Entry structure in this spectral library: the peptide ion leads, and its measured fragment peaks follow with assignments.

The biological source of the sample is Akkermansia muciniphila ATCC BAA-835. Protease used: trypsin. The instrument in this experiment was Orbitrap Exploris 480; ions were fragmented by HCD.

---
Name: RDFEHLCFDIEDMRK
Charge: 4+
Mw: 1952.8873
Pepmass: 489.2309
mzs: [582.250,451.202,549.280,678.322,343.156,129.102,733.343,159.091,808.436,879.501,434.256,187.087,548.246,685.305,217.137,110.071,416.213,120.081,102.055,399.698,141.102,524.736,660.302,226.118,245.131,879.321,104.053,790.389,698.917,169.098,480.227,880.523,677.307,136.076,619.300,471.224,431.224,173.092,217.631,306.160]
intensities: [1.000,0.335,0.325,0.319,0.273,0.273,0.269,0.255,0.249,0.240,0.238,0.235,0.230,0.230,0.208,0.205,0.200,0.184,0.176,0.151,0.139,0.136,0.133,0.119,0.117,0.108,0.100,0.095,0.092,0.092,0.087,0.084,0.084,0.079,0.078,0.078,0.077,0.077,0.071,0.070]
ion: ["b9^2+","b7^2+","y4","y5","b5^2+","y1-18",null,null,null,null,"y3",null,"b4","b5",null,"imm. H",null,"imm. F","imm. E","b6^2+",null,"b8^2+",null,null,null,null,"imm. M",null,null,null,null,null,null,null,null,null,null,null,"y3^2+",null]
Confidence: almost certain, 99%

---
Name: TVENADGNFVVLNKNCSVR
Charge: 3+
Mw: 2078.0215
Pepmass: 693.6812
mzs: [173.128,244.165,1143.527,1032.562,201.123,933.493,939.960,1142.526,219.149,129.102,120.081,820.409,782.901,1140.549,1131.631,875.440,725.395,931.453,931.967,725.886,724.309,818.416,717.878,1139.546,896.382,147.113,226.155,578.272,1141.536,251.150,932.484,1044.459,781.925,1127.430,247.144,175.119,930.955,101.071,845.952,706.371]
intensities: [1.000,0.819,0.433,0.310,0.292,0.277,0.266,0.248,0.219,0.205,0.188,0.188,0.170,0.165,0.158,0.146,0.144,0.131,0.122,0.122,0.122,0.120,0.113,0.111,0.103,0.102,0.090,0.089,0.083,0.080,0.079,0.075,0.075,0.074,0.072,0.071,0.069,0.068,0.064,0.063]
ion: ["a2",null,null,"y9","b2","y8","y17^2+",null,"internal-FV-28",null,"imm. F","y7","y14^2+",null,"y10","y16^2+",null,"y17-17^2+",null,null,null,"y15^2+",null,null,null,null,null,"y5",null,null,null,null,null,null,"internal-FV","y1","y17-18^2+",null,null,"y6"]
Confidence: almost certain, 99%

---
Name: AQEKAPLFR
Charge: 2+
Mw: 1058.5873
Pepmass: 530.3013
mzs: [860.498,532.323,603.361,731.455,200.103,129.102,175.119,486.270,183.076,485.776,513.303,744.425,240.134,110.071,508.786,359.182,521.784,528.278,521.293,512.782,500.277,329.141,641.364,421.748,104.053,512.313,857.510,891.462,440.215,472.775,258.145,842.490,185.128,202.083,733.378,615.387,272.172,832.443,251.148,430.753]
intensities: [1.000,0.878,0.796,0.568,0.527,0.397,0.278,0.275,0.221,0.215,0.206,0.202,0.199,0.199,0.176,0.171,0.169,0.156,0.152,0.119,0.114,0.113,0.102,0.101,0.098,0.094,0.089,0.086,0.085,0.084,0.083,0.080,0.075,0.073,0.071,0.070,0.067,0.065,0.065,0.063]
ion: ["y7","y4","y5","y6","b2",null,"y1","y8-17^2+","b2-17","y8-18^2+",null,null,"internal-EK-18",null,null,null,"parent-17^2+","b5","parent-18^2+",null,null,"b3",null,"y7-18^2+",null,null,null,null,"b4-17",null,"internal-EK","y7-18",null,null,null,null,null,null,null,"y7^2+"]
Confidence: almost certain, 99%